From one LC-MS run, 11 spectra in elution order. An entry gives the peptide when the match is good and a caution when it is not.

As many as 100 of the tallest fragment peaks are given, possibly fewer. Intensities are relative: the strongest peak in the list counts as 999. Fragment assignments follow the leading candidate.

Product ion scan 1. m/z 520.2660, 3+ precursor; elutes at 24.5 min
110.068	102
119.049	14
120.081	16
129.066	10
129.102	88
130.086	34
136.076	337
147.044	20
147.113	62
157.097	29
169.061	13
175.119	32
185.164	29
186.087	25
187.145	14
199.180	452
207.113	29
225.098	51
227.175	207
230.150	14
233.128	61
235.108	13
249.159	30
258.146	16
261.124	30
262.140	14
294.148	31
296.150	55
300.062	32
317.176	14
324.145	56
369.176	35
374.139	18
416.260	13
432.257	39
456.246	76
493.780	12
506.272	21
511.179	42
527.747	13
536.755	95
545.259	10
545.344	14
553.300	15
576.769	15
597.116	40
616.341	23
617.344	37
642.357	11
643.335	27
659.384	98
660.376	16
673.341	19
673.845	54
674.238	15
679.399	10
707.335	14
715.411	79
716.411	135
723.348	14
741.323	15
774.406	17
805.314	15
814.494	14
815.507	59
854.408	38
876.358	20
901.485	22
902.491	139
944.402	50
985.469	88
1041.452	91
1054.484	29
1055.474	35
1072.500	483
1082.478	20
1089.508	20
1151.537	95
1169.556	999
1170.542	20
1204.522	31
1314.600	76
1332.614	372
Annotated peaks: nothing assigned
Best candidate: unassigned

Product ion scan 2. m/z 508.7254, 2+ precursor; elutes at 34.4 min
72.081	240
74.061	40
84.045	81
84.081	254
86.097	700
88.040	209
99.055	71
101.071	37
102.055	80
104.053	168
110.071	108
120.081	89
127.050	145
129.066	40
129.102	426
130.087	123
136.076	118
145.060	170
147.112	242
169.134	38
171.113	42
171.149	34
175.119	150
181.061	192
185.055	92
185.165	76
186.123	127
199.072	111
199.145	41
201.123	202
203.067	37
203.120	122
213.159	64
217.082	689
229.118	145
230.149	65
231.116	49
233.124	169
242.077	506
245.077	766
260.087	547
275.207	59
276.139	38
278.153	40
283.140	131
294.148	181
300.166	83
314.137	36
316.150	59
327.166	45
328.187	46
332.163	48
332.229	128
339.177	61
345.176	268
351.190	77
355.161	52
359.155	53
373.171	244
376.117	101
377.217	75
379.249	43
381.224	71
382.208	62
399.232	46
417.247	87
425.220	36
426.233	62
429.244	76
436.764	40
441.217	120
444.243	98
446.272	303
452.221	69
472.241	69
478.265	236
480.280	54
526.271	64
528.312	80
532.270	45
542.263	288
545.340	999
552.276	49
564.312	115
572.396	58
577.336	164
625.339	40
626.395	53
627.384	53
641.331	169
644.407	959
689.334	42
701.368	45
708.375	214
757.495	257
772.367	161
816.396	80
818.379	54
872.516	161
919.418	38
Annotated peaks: y1 (147.11) | y2 (294.15) | y3 (441.22) | y4 (542.26) | y5 (641.33) | y6 (772.37) | b2 (245.08) | b3 (376.12) | y1-H2O (129.10) | y1-NH3 (130.09) | y2-CH4SO (230.15) | y2-H2O (276.14) | y3-CH4SO (377.22) | y4-CH4SO (478.27) | y5-CH4SO (577.34) | y6-CH4SO (708.38) | a1 (88.04) | a2 (217.08) | int. MVT (332.16) | imm V (72.08) | imm T (74.06) | imm E-H2O (84.05) | imm K-NH3 (84.08) | imm E (102.06) | imm M (104.05) | imm F (120.08)
Best candidate: DEMVTFM(ox)K [99%]
Molecular formula: C43H69N9O15S2
Precursor mass error: +0.8 ppm
Explained intensity: 35%
Termini: one end was not made by the enzyme

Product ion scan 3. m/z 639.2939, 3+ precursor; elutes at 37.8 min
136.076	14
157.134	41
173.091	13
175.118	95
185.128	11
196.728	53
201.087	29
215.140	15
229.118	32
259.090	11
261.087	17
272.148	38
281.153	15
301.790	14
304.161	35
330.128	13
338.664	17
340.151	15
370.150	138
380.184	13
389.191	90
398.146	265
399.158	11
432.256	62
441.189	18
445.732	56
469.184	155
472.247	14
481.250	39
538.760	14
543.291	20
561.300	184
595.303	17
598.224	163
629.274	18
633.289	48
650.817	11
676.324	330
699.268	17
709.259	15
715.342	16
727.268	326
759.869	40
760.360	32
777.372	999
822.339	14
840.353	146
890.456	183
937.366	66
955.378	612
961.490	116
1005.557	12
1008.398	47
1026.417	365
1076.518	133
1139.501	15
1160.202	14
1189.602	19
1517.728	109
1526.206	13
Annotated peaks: y1 (175.12) | y2 (304.16) | y3 (432.26) | y4 (561.30) | y4²⁺ (281.15) | y5 (676.32) | y5²⁺ (338.66) | y6 (777.37) | y6²⁺ (389.19) | y7 (890.46) | y7²⁺ (445.73) | y8 (961.49) | y8²⁺ (481.25) | y9 (1076.52) | y9²⁺ (538.76) | y10 (1189.60) | y10²⁺ (595.30) | y13²⁺ (759.87) | b2 (261.09) | b3 (398.15) | b4 (469.18) | b5 (598.22) | b6 (727.27) | b7 (840.35) | b8 (955.38) | b9 (1026.42) | b10 (1139.50) | y4-H2O (543.29) | y4-H2O²⁺ (272.15) | y6-H2O²⁺ (380.18) | y8-H2O²⁺ (472.25) | y11-H2O²⁺ (650.82) | y12-H2O²⁺ (715.34) | b6-H2O (709.26) | b7-H2O (822.34) | b8-H2O (937.37) | b9-H2O (1008.40) | a3 (370.15) | a4 (441.19) | a6 (699.27) | prec-H2O³⁺ (633.29) | int. AI-CO (157.13) | int. AE-CO (173.09) | int. AI (185.13) | int. AE (201.09) | int. IT (215.14) | int. LD (229.12) | int. EE (259.09) | int. AEE (330.13) | imm Y (136.08)
Best candidate: YN(-nh3)HAEELDAITDEKER [70%]

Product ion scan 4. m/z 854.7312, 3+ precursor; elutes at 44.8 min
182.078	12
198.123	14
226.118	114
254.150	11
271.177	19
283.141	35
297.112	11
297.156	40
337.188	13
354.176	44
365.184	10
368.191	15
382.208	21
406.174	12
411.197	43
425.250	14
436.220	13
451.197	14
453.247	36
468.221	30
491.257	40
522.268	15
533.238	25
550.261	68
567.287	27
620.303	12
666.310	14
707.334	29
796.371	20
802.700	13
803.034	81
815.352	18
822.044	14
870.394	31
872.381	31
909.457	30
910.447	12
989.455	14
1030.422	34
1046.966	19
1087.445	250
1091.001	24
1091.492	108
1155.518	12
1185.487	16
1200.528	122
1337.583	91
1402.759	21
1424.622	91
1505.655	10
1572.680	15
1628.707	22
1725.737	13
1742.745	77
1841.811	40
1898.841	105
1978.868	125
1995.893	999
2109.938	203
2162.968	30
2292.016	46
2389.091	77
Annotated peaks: y5 (491.26) | y6 (620.30) | y7 (707.33) | y8 (870.39) | y9 (1030.42) | y10 (1087.45) | y11 (1200.53) | y12 (1337.58) | y13 (1424.62) | y15 (1628.71) | y16 (1742.75) | y17 (1841.81) | y18 (1898.84) | y19 (1995.89) | y20 (2109.94) | y21²⁺ (1091.00) | y23³⁺ (802.70) | b3 (254.15) | b4 (382.21) | b5 (453.25) | b6 (567.29) | y16-NH3 (1725.74) | y19-NH3 (1978.87) | y19-H2O²⁺ (989.46) | y20-NH3²⁺ (1046.97) | y21-H2O (2162.97) | y22-NH3 (2292.02) | b4-NH3 (365.18) | b5-NH3 (436.22) | b6-NH3 (550.26) | a5 (425.25) | int. PQ-CO (198.12) | int. PQ (226.12) | int. GPQ (283.14) | int. PQA (297.16) | int. GPQA (354.18) | int. NPGV (368.19) | int. NGFS (406.17) | int. PQAN (411.20)
Best candidate: VGPQANPGVNGFSHLGC(cam)YSEGTTGR [99%]
Molecular formula: C108H164N34O37S
Precursor mass error: +0.0 ppm
Explained intensity: 83%
Termini: one end was not made by the enzyme

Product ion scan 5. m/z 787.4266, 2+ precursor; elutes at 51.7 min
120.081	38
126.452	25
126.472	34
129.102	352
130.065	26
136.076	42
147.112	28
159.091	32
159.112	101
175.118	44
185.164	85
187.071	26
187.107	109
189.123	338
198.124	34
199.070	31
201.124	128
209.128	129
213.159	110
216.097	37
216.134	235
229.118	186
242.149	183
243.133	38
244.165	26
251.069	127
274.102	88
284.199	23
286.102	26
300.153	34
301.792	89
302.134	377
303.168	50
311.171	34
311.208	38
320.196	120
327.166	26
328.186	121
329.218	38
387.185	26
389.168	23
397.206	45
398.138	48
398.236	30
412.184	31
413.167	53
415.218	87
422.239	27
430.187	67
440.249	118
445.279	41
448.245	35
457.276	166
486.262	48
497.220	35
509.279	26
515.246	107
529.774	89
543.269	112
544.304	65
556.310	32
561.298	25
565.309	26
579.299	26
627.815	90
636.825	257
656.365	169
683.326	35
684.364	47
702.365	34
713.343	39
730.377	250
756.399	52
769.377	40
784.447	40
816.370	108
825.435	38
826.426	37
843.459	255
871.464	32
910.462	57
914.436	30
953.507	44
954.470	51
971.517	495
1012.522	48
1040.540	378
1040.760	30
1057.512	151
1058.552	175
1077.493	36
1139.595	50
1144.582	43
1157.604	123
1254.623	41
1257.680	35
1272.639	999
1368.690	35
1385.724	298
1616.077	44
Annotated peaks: y2 (189.12) | b2 (216.13) | b3 (329.22) | b4 (457.28) | b5 (544.30) | b7 (730.38) | b8 (843.46) | b8²⁺ (422.24) | b9 (971.52) | b9²⁺ (486.26) | b10 (1058.55) | b10²⁺ (529.77) | b11 (1157.60) | b12 (1272.64) | b12²⁺ (636.83) | b13 (1385.72) | y3-H2O (284.20) | y10-H2O (1012.52) | b2-H2O (198.12) | b3-H2O (311.21) | b4-NH3 (440.25) | b7-NH3 (713.34) | b8-H2O (825.44) | b8-NH3 (826.43) | b9-H2O (953.51) | b10-H2O (1040.54) | b11-H2O (1139.60) | b12-H2O (1254.62) | b12-H2O²⁺ (627.82) | b13-NH3 (1368.69) | b13-H2O²⁺ (684.36) | int. SV-CO (159.11) | int. LV-CO (185.16) | int. GE (187.07) | int. SV (187.11) | int. DL-CO (201.12) | int. LV (213.16) | int. QS (216.10) | int. DL (229.12) | int. LQ (242.15) | int. EL (243.13) | int. SGE (274.10) | int. GEL (300.15) | int. SVD (302.13) | int. VDL (328.19) | int. SGEL (387.19) | int. SVDL (415.22)
Best candidate: SKLQSGELQSVDLVA [99%]
Molecular formula: C67H116N18O25
Precursor mass error: +1.7 ppm
Explained intensity: 69%
Termini: one end was not made by the enzyme

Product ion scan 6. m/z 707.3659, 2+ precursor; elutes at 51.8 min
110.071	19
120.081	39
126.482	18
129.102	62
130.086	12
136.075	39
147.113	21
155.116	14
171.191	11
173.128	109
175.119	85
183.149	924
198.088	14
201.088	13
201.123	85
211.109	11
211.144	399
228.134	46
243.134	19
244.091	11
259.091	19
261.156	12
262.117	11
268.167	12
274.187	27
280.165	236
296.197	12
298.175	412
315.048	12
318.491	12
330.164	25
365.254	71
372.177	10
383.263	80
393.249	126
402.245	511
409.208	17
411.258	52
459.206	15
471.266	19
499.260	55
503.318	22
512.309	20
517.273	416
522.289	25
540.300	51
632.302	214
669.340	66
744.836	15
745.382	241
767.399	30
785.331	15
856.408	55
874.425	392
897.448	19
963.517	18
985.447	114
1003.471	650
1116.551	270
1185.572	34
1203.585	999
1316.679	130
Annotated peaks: y1 (175.12) | y2 (274.19) | y3 (402.25) | y4 (517.27) | y5 (632.30) | y6 (745.38) | y7 (874.43) | y8 (1003.47) | y9 (1116.55) | y10 (1203.59) | y11 (1316.68) | b2 (211.14) | b3 (298.18) | b4 (411.26) | b5 (540.30) | b6 (669.34) | b8 (897.45) | y4-H2O (499.26) | y7-H2O (856.41) | y8-H2O (985.45) | y10-H2O (1185.57) | b3-H2O (280.17) | b4-H2O (393.25) | b5-H2O (522.29) | a2 (183.15) | a4 (383.26) | a5 (512.31) | int. LS-CO (173.13) | int. LS (201.12) | int. QV (228.13) | int. IE (243.13) | int. N(deam)Q (244.09) | int. EE (259.09) | int. SIE (330.16) | int. IEE (372.18) | int. SIEE (459.21)
Best candidate: PLSIEELDN(deam)QVR [95%]
Molecular formula: C60H100N16O23
Precursor mass error: +1.8 ppm
Explained intensity: 93%

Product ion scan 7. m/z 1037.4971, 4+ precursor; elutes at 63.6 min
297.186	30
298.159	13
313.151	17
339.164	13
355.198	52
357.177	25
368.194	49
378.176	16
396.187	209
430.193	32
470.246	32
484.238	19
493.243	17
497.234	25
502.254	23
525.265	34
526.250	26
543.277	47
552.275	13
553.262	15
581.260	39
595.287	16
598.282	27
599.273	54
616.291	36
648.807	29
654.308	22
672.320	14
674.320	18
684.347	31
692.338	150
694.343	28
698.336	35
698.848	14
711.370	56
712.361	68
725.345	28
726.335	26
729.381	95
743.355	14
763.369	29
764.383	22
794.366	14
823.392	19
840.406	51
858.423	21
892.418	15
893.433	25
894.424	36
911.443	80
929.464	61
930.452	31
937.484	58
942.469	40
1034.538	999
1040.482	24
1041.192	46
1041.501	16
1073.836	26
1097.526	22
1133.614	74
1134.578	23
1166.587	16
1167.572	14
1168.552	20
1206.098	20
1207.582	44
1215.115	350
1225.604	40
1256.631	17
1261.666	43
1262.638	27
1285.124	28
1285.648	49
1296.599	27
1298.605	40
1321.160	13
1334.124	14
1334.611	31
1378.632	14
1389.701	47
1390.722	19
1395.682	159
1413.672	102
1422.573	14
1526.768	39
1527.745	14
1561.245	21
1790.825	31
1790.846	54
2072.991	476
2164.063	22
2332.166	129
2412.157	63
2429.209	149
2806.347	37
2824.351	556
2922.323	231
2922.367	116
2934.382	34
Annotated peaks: y4 (470.25) | y6 (712.36) | y8 (937.48) | y9 (1034.54) | y10 (1133.61) | y11 (1261.67) | y12 (1389.70) | y13 (1526.77) | y18 (2164.06) | y20 (2332.17) | y20²⁺ (1166.59) | y21 (2429.21) | y21²⁺ (1215.12) | y23²⁺ (1334.12) | y26 (2922.37) | y28²⁺ (1561.25) | b5 (502.25) | b6 (616.29) | b7 (729.38) | b8 (858.42) | b9 (929.46) | b11 (1097.53) | b12 (1225.60) | y7-NH3 (823.39) | y21-NH3 (2412.16) | y21-H2O²⁺ (1206.10) | y22-H3PO4²⁺ (1256.63) | y22-H2O²⁺ (1296.60) | y23-H3PO4²⁺ (1285.12) | y26-H3PO4 (2824.35) | b4-H2O (355.20) | b5-H2O (484.24) | b6-H2O (598.28) | b6-NH3 (599.27) | b7-H2O (711.37) | b8-H2O (840.41) | b9-H2O (911.44) | b12-H2O (1207.58) | int. QPS (313.15) | int. ENI-H2O (339.16) | int. ENI (357.18) | int. APAQ (368.19) | int. SVEN (430.19) | int. PAQPSA (552.28) | int. PQLESH (692.34)
Best candidate: SVSVENIEAPAQPSAGT(ph)PPAYQQAFHQQVPPQLESHAR [90%] or SVSVENIEAPAQPS(ph)AGTPPAYQQAFHQQVPPQLESHAR [10%]
Molecular formula: C178H273N52O61P
Precursor mass error: -0.1 ppm
Explained intensity: 61%

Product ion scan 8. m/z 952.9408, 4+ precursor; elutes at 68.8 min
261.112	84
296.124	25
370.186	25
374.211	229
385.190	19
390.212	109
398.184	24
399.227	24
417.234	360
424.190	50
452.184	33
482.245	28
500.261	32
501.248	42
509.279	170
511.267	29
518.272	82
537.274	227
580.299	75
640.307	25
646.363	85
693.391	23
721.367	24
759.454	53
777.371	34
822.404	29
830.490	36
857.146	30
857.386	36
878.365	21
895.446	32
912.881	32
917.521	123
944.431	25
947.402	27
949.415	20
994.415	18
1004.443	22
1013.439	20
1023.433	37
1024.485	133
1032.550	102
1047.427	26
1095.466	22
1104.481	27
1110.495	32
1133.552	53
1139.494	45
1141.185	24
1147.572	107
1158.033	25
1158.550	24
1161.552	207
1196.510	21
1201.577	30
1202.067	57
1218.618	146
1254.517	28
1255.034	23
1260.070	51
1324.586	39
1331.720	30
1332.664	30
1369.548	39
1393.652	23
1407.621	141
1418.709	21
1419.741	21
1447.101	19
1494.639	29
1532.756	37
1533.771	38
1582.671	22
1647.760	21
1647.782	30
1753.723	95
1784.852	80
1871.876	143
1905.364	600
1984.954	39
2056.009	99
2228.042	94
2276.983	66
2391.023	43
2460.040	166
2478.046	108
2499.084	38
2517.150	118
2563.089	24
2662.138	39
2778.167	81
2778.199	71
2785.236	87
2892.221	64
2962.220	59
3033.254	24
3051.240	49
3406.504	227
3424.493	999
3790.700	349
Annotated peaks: y3 (390.21) | y4 (518.27) | y5 (646.36) | y6 (759.45) | y7 (830.49) | y8 (917.52) | y9 (1032.55) | y10 (1147.57) | y11 (1218.62) | y12 (1331.72) | y13 (1418.71) | y14 (1532.76) | y15 (1647.78) | y16 (1784.85) | y17 (1871.88) | y18 (1984.95) | y19 (2056.01) | y21 (2228.04) | y22²⁺ (1158.03) | y23²⁺ (1201.58) | y24 (2517.15) | y25²⁺ (1324.59) | y26 (2785.24) | y32 (3424.49) | b3 (385.19) | b4 (482.25) | b8 (895.45) | b9 (1024.49) | b10 (1161.55) | b12 (1407.62) | b13 (1494.64) | b16 (1753.72) | b17²⁺ (912.88) | b21 (2276.98) | b22 (2391.02) | b23 (2478.05) | b25 (2662.14) | b27 (2892.22) | y4-H2O (500.26) | y4-NH3 (501.25) | y32-H2O (3406.50) | b19-NH3²⁺ (1004.44) | b23-H2O (2460.04) | b28-NH3 (2962.22) | b29-NH3 (3033.25) | a10 (1133.55) | int. PGGW (398.18) | int. PGGWI (511.27) | int. PGGWIE (640.31) | y14 M+1 (1533.77)
Best candidate: C(pyrocam)LKPGGWIEHMDSSGDALSHDNSLADDSALKQWGK [70%]

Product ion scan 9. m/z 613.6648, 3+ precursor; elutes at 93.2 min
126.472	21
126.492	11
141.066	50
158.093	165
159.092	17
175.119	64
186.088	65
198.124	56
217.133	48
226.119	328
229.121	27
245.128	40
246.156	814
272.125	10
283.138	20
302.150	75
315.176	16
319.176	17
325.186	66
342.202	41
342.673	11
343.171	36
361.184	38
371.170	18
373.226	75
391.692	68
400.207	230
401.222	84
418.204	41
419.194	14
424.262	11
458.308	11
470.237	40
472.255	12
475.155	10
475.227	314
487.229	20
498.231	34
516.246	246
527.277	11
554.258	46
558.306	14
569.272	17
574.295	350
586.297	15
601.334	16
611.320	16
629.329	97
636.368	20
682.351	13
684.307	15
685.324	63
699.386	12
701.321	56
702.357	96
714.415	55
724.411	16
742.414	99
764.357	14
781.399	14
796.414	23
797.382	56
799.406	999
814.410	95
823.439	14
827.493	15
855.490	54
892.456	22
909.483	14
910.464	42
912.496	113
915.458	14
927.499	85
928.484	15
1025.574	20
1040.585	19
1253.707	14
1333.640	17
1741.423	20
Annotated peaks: y1 (175.12) | y2 (246.16) | y3 (361.18) | y4 (418.20) | y5 (475.23) | y6 (574.30) | y7 (702.36) | y8 (799.41) | y8²⁺ (400.21) | y9 (912.50) | y10 (1025.57) | b2 (186.09) | b3 (283.14) | b5 (487.23) | b6 (586.30) | b7 (701.32) | b8 (814.41) | b9 (927.50) | b10 (1040.59) | y7-NH3 (685.32) | y7-NH3²⁺ (343.17) | y8-NH3²⁺ (391.69) | b6-NH3 (569.27) | b7-NH3 (684.31) | b8-NH3 (797.38) | b9-H2O (909.48) | b9-NH3 (910.46) | a2 (158.09) | a6 (558.31) | int. PQ-CO (198.12) | int. PF-CO (217.13) | int. PQ (226.12) | int. DL (229.12) | int. PF (245.13) | int. GVD (272.13) | int. PFG (302.15) | int. PQV (325.19) | int. DLL (342.20) | int. PFGV (401.22) | int. FGVD (419.19) | int. PFGVD (516.25) | int. PQVGGN(deam) (554.26) | int. PFGVDL (629.33)
Best candidate: NAPFGVDLLLPQVGGN(deam)AR [99%]
Molecular formula: C82H131N23O25
Precursor mass error: +2.1 ppm
Explained intensity: 86%

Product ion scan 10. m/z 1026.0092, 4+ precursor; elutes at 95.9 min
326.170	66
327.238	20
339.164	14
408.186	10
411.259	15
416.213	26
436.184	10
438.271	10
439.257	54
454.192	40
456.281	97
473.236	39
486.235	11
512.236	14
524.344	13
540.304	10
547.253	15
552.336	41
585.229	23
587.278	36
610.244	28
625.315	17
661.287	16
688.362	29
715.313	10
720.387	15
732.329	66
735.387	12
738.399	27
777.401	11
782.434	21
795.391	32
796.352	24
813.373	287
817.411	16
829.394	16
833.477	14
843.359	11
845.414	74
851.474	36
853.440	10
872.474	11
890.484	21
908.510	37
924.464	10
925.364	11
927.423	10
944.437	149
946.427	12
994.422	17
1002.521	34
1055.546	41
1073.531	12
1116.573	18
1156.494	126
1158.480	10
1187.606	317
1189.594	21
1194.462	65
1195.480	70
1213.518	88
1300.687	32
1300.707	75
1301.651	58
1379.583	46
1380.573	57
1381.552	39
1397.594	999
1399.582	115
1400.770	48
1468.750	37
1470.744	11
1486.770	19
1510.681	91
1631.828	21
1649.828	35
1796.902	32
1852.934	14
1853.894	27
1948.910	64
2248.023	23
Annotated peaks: y4 (416.21) | y5 (473.24) | y6 (587.28) | y8 (813.37) | y11 (1156.49) | y12 (1213.52) | y14 (1397.59) | y15 (1510.68) | y19 (1948.91) | b3 (327.24) | b4 (456.28) | b8 (782.43) | b10 (1002.52) | b11 (1116.57) | b12 (1187.61) | b13 (1300.69) | b15 (1486.77) | b16 (1649.83) | b17 (1796.90) | y8-NH3 (796.35) | y14-H2O (1379.58) | y14-NH3 (1380.57) | b4-H2O (438.27) | b4-NH3 (439.26) | b15-NH3²⁺ (735.39) | b16-H2O (1631.83) | int. VEP (326.17) | int. PSGP (339.16) | int. LLPS (411.26) | int. PSGPD (454.19) | int. PTTPD (512.24) | int. PGTAGY (547.25) | int. PDLLL (552.34) | int. PSGPDM (585.23) | int. PENGPN(deam) (610.24) | int. PTTPDL (625.32)
Best candidate: KVVEPGTAGYNAIVSYFGPTTPDLLLPSGPDMPENGPN(deam)GK [85%]
Molecular formula: C184H282N44O60S
Precursor mass error: -0.3 ppm
Explained intensity: 68%

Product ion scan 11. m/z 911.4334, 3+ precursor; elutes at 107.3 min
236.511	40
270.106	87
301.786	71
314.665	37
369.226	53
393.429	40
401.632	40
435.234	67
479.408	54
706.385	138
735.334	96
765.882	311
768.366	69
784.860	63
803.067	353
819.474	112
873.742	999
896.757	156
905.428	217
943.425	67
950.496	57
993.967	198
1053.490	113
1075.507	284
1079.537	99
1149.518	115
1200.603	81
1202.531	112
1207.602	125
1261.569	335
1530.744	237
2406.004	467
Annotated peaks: nothing assigned
Best candidate: none found

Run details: Taxon: Sordaria macrospora. Recorded for this sample: strain: R19027 (wild type); genotype: wild type; genome: PRJNA391581; material: mycelium; time: 7 days; medium: BMM liquid medium; method: trypsin digestion, pH 8. Digestion protease: trypsin.